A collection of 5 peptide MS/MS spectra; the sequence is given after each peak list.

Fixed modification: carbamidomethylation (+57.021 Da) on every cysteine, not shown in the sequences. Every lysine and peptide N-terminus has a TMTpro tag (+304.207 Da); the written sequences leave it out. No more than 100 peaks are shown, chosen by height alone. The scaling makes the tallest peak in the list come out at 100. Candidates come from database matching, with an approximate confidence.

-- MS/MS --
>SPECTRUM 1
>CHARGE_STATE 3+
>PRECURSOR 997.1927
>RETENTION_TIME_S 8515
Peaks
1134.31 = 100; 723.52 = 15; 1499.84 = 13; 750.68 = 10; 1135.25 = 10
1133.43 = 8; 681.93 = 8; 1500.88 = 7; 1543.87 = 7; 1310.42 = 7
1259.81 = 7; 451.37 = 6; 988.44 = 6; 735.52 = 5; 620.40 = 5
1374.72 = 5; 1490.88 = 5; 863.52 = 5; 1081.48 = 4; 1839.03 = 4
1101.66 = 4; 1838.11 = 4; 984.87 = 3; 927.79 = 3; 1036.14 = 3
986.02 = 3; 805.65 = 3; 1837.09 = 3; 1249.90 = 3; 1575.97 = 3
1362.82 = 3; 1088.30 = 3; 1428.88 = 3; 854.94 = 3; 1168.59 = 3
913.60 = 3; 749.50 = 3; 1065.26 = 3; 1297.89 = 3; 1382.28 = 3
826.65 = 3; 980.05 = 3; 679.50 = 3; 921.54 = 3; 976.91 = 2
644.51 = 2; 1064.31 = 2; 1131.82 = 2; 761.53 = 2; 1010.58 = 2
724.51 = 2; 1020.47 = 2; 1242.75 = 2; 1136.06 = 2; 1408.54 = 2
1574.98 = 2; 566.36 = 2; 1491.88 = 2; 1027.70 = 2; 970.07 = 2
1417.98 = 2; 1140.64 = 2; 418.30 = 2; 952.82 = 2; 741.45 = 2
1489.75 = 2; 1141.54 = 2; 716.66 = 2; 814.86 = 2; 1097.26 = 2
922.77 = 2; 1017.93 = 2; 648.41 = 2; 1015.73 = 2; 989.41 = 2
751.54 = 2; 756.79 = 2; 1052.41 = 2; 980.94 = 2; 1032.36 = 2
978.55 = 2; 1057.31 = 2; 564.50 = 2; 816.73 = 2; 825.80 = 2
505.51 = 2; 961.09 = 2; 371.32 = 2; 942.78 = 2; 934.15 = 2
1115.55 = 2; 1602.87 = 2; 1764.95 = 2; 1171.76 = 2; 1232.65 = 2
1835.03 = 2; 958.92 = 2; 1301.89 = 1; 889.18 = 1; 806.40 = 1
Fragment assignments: 620.40 a3; 644.51 y10^2+; 749.50 y6; 750.68 y12^2+; 761.53 b4; 921.54 b5; 1010.58 y8-17; 1020.47 b6; 1027.70 y8; 1310.42 b19^2+; 1362.82 b9; 1408.54 b21^2+; 1490.88 b10; 1491.88 b10 iso1; 1499.84 y12; 1500.88 y12 iso1
Proposed peptide: TLELCVDNLQPDFLYDHIQPVR
Confidence in the match: 99%
Not ruled out: none
Organism: Homo sapiens

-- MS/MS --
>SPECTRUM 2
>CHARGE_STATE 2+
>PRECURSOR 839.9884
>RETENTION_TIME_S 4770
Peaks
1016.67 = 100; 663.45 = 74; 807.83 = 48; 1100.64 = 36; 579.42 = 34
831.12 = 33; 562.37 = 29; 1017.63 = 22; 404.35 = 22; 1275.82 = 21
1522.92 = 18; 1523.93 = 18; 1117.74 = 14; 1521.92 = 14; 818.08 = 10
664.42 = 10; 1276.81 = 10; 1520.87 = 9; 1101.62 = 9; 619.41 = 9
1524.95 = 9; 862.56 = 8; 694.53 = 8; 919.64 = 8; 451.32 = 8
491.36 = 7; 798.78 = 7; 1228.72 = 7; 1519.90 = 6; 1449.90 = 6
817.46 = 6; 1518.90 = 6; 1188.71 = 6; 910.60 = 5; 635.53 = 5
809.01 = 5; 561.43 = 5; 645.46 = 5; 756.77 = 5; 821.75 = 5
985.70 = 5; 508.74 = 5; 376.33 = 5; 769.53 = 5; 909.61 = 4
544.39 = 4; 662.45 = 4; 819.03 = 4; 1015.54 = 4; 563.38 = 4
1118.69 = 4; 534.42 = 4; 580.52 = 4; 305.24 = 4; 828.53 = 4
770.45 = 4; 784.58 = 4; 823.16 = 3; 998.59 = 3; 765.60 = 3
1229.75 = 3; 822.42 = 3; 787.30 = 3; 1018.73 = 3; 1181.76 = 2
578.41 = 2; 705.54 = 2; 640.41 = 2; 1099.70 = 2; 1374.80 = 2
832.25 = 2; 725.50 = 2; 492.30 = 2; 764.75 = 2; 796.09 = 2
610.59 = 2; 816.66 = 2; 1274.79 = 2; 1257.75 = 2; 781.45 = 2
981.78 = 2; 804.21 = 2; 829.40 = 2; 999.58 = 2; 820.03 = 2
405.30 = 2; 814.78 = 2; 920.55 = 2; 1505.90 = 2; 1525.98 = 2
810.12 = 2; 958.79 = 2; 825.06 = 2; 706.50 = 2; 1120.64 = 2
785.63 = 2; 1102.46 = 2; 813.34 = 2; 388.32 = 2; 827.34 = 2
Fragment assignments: 376.33 a1; 404.35 b1; 405.30 b1 iso1; 491.36 b2; 492.30 b2 iso1; 534.42 a3; 544.39 b3-18; 561.43 y2-18; 562.37 b3; 563.38 b3 iso1; 579.42 y2; 580.52 y2 iso1; 635.53 a4; 645.46 b4-18; 663.45 b4; 664.42 b4 iso1; 694.53 y3; 765.60 y4; 817.46 b6; 831.12 prec-18^2+; 862.56 y5; 919.64 y6; 920.55 y6 iso1; 985.70 b8; 998.59 y7-18; 1016.67 y7; 1017.63 y7 iso1; 1099.70 y8-18; 1100.64 b9; 1101.62 b9 iso1; 1117.74 y8; 1118.69 y8 iso1; 1188.71 y9; 1228.72 b10; 1229.75 b10 iso1; 1257.75 y10-18; 1275.82 y10; 1276.81 y10 iso1
Proposed peptide: VSATPGPADQK
Confidence in the match: 99%
Not ruled out: none
Organism: Homo sapiens

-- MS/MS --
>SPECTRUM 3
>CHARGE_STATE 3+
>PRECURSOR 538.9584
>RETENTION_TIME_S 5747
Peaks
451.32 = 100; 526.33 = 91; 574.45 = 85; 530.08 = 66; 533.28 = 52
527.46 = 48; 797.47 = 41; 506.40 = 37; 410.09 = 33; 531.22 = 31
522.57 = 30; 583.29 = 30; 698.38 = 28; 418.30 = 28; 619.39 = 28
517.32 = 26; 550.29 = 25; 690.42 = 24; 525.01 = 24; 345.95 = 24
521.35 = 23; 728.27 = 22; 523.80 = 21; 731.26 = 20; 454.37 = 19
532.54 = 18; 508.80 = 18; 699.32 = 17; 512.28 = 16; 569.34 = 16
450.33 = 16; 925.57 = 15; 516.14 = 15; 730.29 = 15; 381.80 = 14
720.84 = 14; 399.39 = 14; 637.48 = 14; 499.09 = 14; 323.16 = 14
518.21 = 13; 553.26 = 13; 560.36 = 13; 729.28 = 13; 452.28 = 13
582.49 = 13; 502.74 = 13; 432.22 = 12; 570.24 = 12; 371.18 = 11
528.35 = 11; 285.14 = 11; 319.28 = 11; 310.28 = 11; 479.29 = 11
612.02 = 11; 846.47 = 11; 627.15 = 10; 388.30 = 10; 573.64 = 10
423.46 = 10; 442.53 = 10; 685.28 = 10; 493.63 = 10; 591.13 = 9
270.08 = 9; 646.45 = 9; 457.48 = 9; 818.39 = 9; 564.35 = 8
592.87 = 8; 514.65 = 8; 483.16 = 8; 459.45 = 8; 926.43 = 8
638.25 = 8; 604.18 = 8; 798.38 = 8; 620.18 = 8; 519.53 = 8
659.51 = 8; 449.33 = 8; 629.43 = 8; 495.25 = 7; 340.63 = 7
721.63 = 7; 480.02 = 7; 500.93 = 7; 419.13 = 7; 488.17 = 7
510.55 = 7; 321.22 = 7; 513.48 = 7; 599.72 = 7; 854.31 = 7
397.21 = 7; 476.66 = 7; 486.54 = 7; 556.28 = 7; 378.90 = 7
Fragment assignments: 399.39 y6^2+; 410.09 b5^2+; 432.22 y3; 459.45 b6^2+; 499.09 y8^2+; 506.40 b2; 533.28 prec-18^3+; 569.34 y4; 619.39 b3; 690.42 b4; 698.38 y5; 797.47 y6; 798.38 y6 iso1; 925.57 y7; 926.43 y7 iso1
Proposed peptide: SNLAQVEHWAR
Confidence in the match: 99%
Not ruled out: none
Organism: Homo sapiens

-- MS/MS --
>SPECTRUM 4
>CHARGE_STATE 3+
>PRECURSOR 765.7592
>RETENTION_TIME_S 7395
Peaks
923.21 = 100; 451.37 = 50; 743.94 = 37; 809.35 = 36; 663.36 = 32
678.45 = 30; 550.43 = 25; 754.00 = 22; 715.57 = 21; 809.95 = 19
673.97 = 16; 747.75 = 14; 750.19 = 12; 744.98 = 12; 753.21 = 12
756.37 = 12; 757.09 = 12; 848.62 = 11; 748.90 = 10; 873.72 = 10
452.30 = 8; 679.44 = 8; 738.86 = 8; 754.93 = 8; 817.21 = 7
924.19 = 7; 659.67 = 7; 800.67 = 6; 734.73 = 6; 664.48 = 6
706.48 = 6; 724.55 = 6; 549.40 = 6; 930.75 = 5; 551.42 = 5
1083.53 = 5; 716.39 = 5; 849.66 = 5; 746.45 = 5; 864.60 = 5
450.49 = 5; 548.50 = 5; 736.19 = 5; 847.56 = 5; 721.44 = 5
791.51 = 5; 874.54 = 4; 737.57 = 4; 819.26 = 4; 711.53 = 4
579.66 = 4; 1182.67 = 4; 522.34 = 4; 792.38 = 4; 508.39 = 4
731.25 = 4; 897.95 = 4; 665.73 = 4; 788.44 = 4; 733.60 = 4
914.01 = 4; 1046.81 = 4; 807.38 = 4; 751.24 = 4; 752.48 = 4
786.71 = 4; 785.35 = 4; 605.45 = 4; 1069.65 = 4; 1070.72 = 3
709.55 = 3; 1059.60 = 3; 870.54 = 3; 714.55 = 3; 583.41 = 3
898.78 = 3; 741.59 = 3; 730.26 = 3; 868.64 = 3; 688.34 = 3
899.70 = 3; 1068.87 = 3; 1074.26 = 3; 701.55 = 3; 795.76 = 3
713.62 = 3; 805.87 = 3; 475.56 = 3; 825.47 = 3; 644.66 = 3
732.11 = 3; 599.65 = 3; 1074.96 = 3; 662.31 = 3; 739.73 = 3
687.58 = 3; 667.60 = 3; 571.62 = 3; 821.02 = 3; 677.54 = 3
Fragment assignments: 451.37 y1; 452.30 y1 iso1; 550.43 y2; 551.42 y2 iso1; 663.36 b4; 664.48 b4 iso1; 673.97 b11^2+; 678.45 y3; 679.44 y3 iso1; 715.57 b12-18^2+; 743.94 b13-18^2+; 753.21 b13^2+; 791.51 y4; 809.35 b14^2+; 848.62 y5; 849.66 y5 iso1; 873.72 b15^2+; 923.21 b16^2+; 1059.60 b8
Proposed peptide: DSGVPGLEADTTGIQVK
Confidence in the match: 99%
Not ruled out: none
Organism: Homo sapiens

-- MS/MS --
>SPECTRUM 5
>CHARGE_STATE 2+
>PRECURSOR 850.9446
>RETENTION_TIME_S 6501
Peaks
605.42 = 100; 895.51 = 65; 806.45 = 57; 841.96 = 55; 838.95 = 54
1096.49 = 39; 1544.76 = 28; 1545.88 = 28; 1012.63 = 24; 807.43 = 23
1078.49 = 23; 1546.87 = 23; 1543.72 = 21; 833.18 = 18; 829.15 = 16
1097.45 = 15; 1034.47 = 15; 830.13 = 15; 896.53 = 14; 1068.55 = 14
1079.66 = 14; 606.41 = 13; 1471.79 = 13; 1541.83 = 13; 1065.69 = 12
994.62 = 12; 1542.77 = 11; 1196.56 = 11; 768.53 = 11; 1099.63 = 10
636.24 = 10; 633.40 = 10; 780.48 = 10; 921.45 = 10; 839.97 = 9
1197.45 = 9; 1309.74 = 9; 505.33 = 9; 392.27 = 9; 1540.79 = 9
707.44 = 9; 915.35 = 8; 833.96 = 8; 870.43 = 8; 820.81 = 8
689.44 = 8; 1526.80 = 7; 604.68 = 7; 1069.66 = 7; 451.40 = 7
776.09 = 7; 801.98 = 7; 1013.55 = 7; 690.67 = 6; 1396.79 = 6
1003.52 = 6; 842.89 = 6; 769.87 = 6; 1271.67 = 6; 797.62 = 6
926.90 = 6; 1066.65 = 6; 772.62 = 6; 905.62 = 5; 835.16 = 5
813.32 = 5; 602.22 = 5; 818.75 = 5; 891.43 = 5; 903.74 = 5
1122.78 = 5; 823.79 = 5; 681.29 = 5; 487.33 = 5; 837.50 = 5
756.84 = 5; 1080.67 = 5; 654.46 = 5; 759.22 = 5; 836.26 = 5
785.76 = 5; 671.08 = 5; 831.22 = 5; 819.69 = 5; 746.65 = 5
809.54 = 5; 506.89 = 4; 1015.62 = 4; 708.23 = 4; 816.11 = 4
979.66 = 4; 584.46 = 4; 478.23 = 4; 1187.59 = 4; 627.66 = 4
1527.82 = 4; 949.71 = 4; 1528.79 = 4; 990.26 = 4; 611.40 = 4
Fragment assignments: 392.27 b1; 478.23 y4; 487.33 b2-18; 505.33 b2; 605.42 a3; 633.40 b3; 636.24 y6; 689.44 y7-18; 707.44 y7; 780.48 b4; 806.45 y8; 807.43 y8 iso1; 841.96 prec-18^2+; 895.51 b5; 896.53 b5 iso1; 921.45 y9; 994.62 b6; 1065.69 b7; 1066.65 b7 iso1; 1068.55 y10; 1069.66 y10 iso1; 1122.78 b8; 1196.56 y11; 1197.45 y11 iso1; 1309.74 y12; 1526.80 b12; 1527.82 b12 iso1
Proposed peptide: SLQFDVAGTSSER
Confidence in the match: 99%
Not ruled out: none
Organism: Homo sapiens

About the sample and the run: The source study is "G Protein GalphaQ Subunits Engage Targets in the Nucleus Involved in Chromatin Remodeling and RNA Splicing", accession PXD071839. Derived from Homo sapiens. Experimental condition: strain: HEK293A; material: cells; extract: streptavidin pulldown of biotinylated proteins; multiplexed conditions: Galphaq(Q209L)-TurboID, Galphaq(wild type)-TurboID, TurboID-CaaX control. The protease here was trypsin. The instrument in this experiment was Orbitrap Fusion; ions were fragmented by CID. Fragment m/z values are accurate only to about 0.5.